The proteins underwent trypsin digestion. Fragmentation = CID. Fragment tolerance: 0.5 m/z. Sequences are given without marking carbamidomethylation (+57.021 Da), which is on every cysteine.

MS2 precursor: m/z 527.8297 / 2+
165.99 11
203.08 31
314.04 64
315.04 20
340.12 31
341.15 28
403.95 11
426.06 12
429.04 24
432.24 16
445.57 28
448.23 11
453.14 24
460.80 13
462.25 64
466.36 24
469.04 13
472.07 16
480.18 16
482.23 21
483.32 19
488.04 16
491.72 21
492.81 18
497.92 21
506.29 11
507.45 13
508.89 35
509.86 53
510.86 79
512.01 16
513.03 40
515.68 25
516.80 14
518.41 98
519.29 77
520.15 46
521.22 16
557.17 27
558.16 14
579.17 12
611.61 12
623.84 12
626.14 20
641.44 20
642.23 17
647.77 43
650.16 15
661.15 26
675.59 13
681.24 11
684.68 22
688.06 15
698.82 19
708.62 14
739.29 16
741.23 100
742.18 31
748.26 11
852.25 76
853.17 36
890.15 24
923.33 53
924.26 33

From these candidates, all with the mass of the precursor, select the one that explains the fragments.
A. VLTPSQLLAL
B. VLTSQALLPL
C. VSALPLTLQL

A, VLTPSQLLAL.

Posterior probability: 98%
Fragment assignments:
203.08,y2
314.04,b3
429.04,y4
480.18,b5-H2O
518.41,parent-H2O++
557.17,y5
626.14,b6
739.29,b7
741.23,y7
742.18,y7 M+1
852.25,b8
853.17,b8 M+1
923.33,b9
924.26,b9 M+1